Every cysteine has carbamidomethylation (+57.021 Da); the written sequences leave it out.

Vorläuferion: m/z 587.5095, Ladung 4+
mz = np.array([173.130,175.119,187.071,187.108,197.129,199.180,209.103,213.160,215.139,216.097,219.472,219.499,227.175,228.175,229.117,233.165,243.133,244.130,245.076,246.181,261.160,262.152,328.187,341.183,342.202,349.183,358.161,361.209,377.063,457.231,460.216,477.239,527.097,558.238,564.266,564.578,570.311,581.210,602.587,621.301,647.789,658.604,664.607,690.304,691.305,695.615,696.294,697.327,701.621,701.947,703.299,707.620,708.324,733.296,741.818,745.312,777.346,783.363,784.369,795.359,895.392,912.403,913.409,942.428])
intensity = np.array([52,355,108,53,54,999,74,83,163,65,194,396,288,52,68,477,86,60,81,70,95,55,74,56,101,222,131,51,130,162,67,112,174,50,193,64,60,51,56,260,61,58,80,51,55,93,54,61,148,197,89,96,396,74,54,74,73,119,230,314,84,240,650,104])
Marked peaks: no ion series assigned
Proposed sequence: no reliable match
Neutral mass: 2346.009 Da

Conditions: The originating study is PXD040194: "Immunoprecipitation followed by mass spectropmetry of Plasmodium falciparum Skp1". This one is from Plasmodium falciparum 3D7. The protease here was trypsin. Mass spectrometer Q Exactive HF, fragmentation HCD.